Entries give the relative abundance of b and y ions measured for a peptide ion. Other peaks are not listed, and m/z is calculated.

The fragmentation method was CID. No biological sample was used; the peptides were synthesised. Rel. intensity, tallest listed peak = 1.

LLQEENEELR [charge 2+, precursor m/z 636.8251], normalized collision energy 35
<pre>
(227.175 m/z, 0.08) [b2]
(288.203 m/z, 0.12) [y2]
(355.234 m/z, 0.11) [b3]
(395.190 m/z, 0.02) [y6++]
(417.246 m/z, 0.14) [y3]
(484.277 m/z, 0.09) [b4]
(523.741 m/z, 1.00) [y8++]
(546.288 m/z, 0.10) [y4]
(580.283 m/z, 0.17) [y9++]
(613.319 m/z, 0.12) [b5]
(660.331 m/z, 0.22) [y5]
(727.362 m/z, 0.03) [b6]
(789.374 m/z, 0.26) [y6]
(856.405 m/z, 0.04) [b7]
(918.416 m/z, 0.55) [y7]
(985.447 m/z, 0.05) [b8]
(1046.475 m/z, 0.34) [y8]
(1098.531 m/z, 0.06) [b9]
</pre>

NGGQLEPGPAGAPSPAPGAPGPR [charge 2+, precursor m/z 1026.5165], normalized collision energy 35
<pre>
(357.152 m/z, 0.02) [b4]
(426.246 m/z, 0.10) [y4]
(470.236 m/z, 0.02) [b5]
(537.788 m/z, 0.03) [y12++]
(554.305 m/z, 0.02) [y6]
(566.299 m/z, 0.01) [y13++]
(599.278 m/z, 0.12) [b6]
(650.344 m/z, 0.01) [y15++]
(651.357 m/z, 0.26) [y7]
(727.381 m/z, 0.27) [y17++]
(753.353 m/z, 0.02) [b8]
(791.902 m/z, 0.06) [y18++]
(819.447 m/z, 0.11) [y9]
(848.444 m/z, 0.02) [y19++]
(906.479 m/z, 0.02) [y10]
(921.442 m/z, 0.05) [b10]
(940.984 m/z, 0.03) [y21++]
(969.495 m/z, 0.03) [y22++]
(978.464 m/z, 0.03) [b11]
(1003.532 m/z, 0.47) [y11]
(1049.501 m/z, 0.18) [b12]
(1074.569 m/z, 0.06) [y12]
(1131.591 m/z, 0.12) [y13]
(1233.586 m/z, 0.05) [b14]
(1299.680 m/z, 0.08) [y15]
(1356.702 m/z, 0.03) [y16]
(1401.676 m/z, 0.14) [b16]
(1453.755 m/z, 1.00) [y17]
(1582.797 m/z, 0.06) [y18]
(1626.787 m/z, 0.08) [b19]
</pre>

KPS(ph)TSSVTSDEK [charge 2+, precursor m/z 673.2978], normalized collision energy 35
<pre>
(226.155 m/z, 0.80) [b2]
(276.155 m/z, 0.60) [y2]
(339.669 m/z, 0.02) [y6++]
(383.185 m/z, 0.01) [y7++]
(391.182 m/z, 0.05) [y3]
(426.701 m/z, 0.04) [y8++]
(434.694 m/z, 0.01) [b8++]
(478.214 m/z, 0.23) [y4]
(494.201 m/z, 0.03) [b4]
(535.724 m/z, 0.01) [b10++]
(560.724 m/z, 0.29) [y10++]
(579.262 m/z, 0.52) [y5]
(581.233 m/z, 0.15) [b5]
(600.245 m/z, 0.06) [b11++]
(609.250 m/z, 0.54) [y11++]
(678.330 m/z, 0.03) [y6]
(765.362 m/z, 0.18) [y7]
(767.333 m/z, 0.15) [b7]
(852.395 m/z, 0.22) [y8]
(868.381 m/z, 0.04) [b8]
(953.442 m/z, 0.46) [y9]
(955.413 m/z, 0.12) [b9]
(1070.440 m/z, 0.60) [b10]
(1120.441 m/z, 1.00) [y10]
(1199.483 m/z, 0.18) [b11]
(1217.493 m/z, 0.07) [y11]
</pre>

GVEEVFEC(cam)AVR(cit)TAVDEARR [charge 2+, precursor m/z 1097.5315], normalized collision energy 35
<pre>
(331.220 m/z, 0.03) [y2]
(402.257 m/z, 0.10) [y3]
(415.182 m/z, 0.03) [b4]
(514.251 m/z, 0.07) [b5]
(531.300 m/z, 1.00) [y4]
(537.786 m/z, 0.01) [y9++]
(639.295 m/z, 0.02) [b11++]
(646.327 m/z, 0.10) [y5]
(661.319 m/z, 0.02) [b6]
(702.854 m/z, 0.13) [y12++]
(745.395 m/z, 0.05) [y6]
(790.362 m/z, 0.07) [b7]
(816.432 m/z, 0.18) [y7]
(832.385 m/z, 0.07) [b15++]
(896.907 m/z, 0.03) [b16++]
(917.480 m/z, 0.97) [y8]
(932.425 m/z, 0.05) [b17++]
(950.392 m/z, 0.08) [b8]
(954.965 m/z, 0.13) [y16++]
(1019.487 m/z, 0.06) [y17++]
(1021.430 m/z, 0.22) [b9]
(1069.021 m/z, 0.10) [y18++]
(1074.565 m/z, 0.10) [y9]
(1120.498 m/z, 0.57) [b10]
(1277.583 m/z, 0.02) [b11]
(1378.631 m/z, 0.02) [b12]
(1404.701 m/z, 0.02) [y12]
(1548.736 m/z, 0.03) [b14]
(1663.763 m/z, 0.17) [b15]
</pre>

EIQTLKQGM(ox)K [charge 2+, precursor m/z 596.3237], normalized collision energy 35
<pre>
(351.170 m/z, 0.15) [y3]
(371.193 m/z, 0.15) [b3]
(449.753 m/z, 0.08) [b8++]
(472.240 m/z, 0.15) [b4]
(475.260 m/z, 0.54) [y8++]
(479.228 m/z, 0.31) [y4]
(523.271 m/z, 0.23) [b9++]
(531.802 m/z, 1.00) [y9++]
(585.324 m/z, 0.38) [b5]
(607.323 m/z, 0.38) [y5]
(720.407 m/z, 0.31) [y6]
(821.455 m/z, 0.54) [y7]
(841.478 m/z, 0.15) [b7]
(949.514 m/z, 0.23) [y8]
(1045.535 m/z, 0.23) [b9]
(1062.598 m/z, 0.31) [y9]
</pre>

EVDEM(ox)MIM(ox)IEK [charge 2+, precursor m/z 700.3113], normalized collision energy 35
<pre>
(229.118 m/z, 0.05) [b2]
(276.155 m/z, 0.23) [y2]
(344.145 m/z, 0.03) [b3]
(389.239 m/z, 0.45) [y3]
(464.221 m/z, 0.06) [y7++]
(473.188 m/z, 0.11) [b4]
(528.742 m/z, 0.13) [y8++]
(536.275 m/z, 0.94) [y4]
(586.256 m/z, 0.81) [y9++]
(635.790 m/z, 0.01) [y10++]
(649.359 m/z, 0.76) [y5]
(751.264 m/z, 0.09) [b6]
(864.348 m/z, 0.19) [b7]
(927.435 m/z, 1.00) [y7]
(1011.383 m/z, 0.16) [b8]
(1056.477 m/z, 0.25) [y8]
(1124.467 m/z, 0.15) [b9]
(1171.504 m/z, 0.62) [y9]
(1253.510 m/z, 0.22) [b10]
</pre>

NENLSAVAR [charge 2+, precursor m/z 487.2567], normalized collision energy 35
<pre>
(175.119 m/z, 0.04) [y1]
(244.093 m/z, 0.44) [b2]
(246.156 m/z, 0.21) [y2]
(345.224 m/z, 0.16) [y3]
(358.136 m/z, 0.16) [b3]
(416.262 m/z, 0.25) [y4]
(430.235 m/z, 0.05) [y8++]
(471.220 m/z, 0.47) [b4]
(503.294 m/z, 0.88) [y5]
(558.252 m/z, 0.08) [b5]
(616.378 m/z, 0.33) [y6]
(629.289 m/z, 0.04) [b6]
(728.357 m/z, 0.07) [b7]
(730.421 m/z, 1.00) [y7]
(799.394 m/z, 0.02) [b8]
</pre>

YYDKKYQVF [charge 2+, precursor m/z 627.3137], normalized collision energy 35
<pre>
(265.155 m/z, 0.08) [y2]
(285.632 m/z, 0.02) [b4++]
(327.134 m/z, 0.19) [b2]
(393.213 m/z, 0.02) [y3]
(406.737 m/z, 0.04) [y6++]
(431.211 m/z, 0.02) [b6++]
(442.161 m/z, 0.19) [b3]
(464.250 m/z, 0.11) [y7++]
(495.240 m/z, 0.04) [b7++]
(544.774 m/z, 1.00) [b8++]
(545.782 m/z, 0.33) [y8++]
(556.277 m/z, 0.04) [y4]
(570.256 m/z, 0.05) [b4]
(684.372 m/z, 0.14) [y5]
(698.351 m/z, 0.07) [b5]
(812.466 m/z, 0.20) [y6]
(861.414 m/z, 0.10) [b6]
(927.493 m/z, 0.37) [y7]
(989.473 m/z, 0.16) [b7]
(1088.541 m/z, 0.04) [b8]
(1090.557 m/z, 0.02) [y8]
</pre>

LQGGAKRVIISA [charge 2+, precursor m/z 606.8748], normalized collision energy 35
<pre>
(177.087 m/z, 0.01) [y2]
(242.150 m/z, 0.26) [b2]
(278.166 m/z, 0.03) [b6++]
(290.171 m/z, 0.06) [y3]
(299.171 m/z, 0.06) [b3]
(356.193 m/z, 0.03) [b4]
(403.255 m/z, 0.02) [y4]
(405.751 m/z, 0.08) [b8++]
(427.230 m/z, 0.03) [b5]
(429.282 m/z, 0.02) [y8++]
(457.793 m/z, 0.04) [y9++]
(462.293 m/z, 0.43) [b9++]
(486.303 m/z, 0.68) [y10++]
(502.324 m/z, 0.04) [y5]
(518.835 m/z, 1.00) [b10++]
(550.333 m/z, 0.29) [y11++]
(555.325 m/z, 0.10) [b6]
(562.351 m/z, 0.51) [b11++]
(658.425 m/z, 0.14) [y6]
(711.426 m/z, 0.08) [b7]
(786.520 m/z, 0.13) [y7]
(810.494 m/z, 0.14) [b8]
(857.557 m/z, 0.04) [y8]
(914.578 m/z, 0.09) [y9]
(923.578 m/z, 0.28) [b9]
(971.600 m/z, 0.83) [y10]
(1036.663 m/z, 0.08) [b10]
</pre>

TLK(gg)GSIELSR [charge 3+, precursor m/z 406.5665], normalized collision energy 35
<pre>
(175.119 m/z, 0.09) [y1]
(188.121 m/z, 0.05) [y3++]
(215.139 m/z, 0.23) [b2]
(229.142 m/z, 0.02) [b3++]
(252.642 m/z, 0.05) [y4++]
(257.653 m/z, 0.03) [b4++]
(262.151 m/z, 0.19) [y2]
(301.169 m/z, 0.03) [b5++]
(309.184 m/z, 0.11) [y5++]
(352.701 m/z, 0.03) [y6++]
(357.711 m/z, 0.26) [b6++]
(375.235 m/z, 0.48) [y3]
(381.211 m/z, 0.11) [y7++]
(422.232 m/z, 0.20) [b7++]
(457.277 m/z, 0.07) [b3]
(478.774 m/z, 0.25) [b8++]
(502.280 m/z, 1.00) [y8++]
(504.278 m/z, 0.55) [y4]
(514.298 m/z, 0.04) [b4]
(522.290 m/z, 0.04) [b9++]
(558.822 m/z, 0.03) [y9++]
(601.330 m/z, 0.08) [b5]
(617.362 m/z, 0.04) [y5]
(714.414 m/z, 0.09) [b6]
(843.457 m/z, 0.02) [b7]
</pre>